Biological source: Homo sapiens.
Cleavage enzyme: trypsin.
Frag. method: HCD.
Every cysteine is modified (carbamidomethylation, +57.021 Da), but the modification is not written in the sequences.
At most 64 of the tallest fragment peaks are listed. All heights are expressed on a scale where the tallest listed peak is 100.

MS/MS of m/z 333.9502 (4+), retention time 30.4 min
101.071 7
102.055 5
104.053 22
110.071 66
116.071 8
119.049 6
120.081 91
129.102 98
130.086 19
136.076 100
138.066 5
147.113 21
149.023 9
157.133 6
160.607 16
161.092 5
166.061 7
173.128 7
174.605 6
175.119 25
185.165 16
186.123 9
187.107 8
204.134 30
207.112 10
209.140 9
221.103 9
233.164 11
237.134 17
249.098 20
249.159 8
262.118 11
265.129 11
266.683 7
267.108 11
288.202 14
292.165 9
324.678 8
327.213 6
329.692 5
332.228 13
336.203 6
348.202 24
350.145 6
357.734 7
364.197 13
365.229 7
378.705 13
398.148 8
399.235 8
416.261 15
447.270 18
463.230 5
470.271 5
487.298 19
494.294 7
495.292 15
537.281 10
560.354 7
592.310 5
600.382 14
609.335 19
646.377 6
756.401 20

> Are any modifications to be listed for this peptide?
No, nothing to report.

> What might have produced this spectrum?
KVHVIFNYKGK, near certain

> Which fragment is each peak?
immonium H 110.071, immonium F 120.081, y1-H2O 129.102, y1-NH3 130.086, immonium Y 136.076, y1 147.113, b3-NH3^2+ 174.605, y2-H2O 186.123, y2-NH3 187.107, y2 204.134, internal-VH-CO 209.140, internal-VH 237.134, internal-FN 262.118, internal-YK 292.165, p-NH3^4+ 329.692, y3 332.228, internal-VHV 336.203, b3-NH3 348.202, b3 365.229, y6^2+ 378.705, b4-NH3 447.270, internal-NYKG 463.230, y4 495.292, b5-NH3 560.354, y5-NH3 592.310, y5 609.335, y6 756.401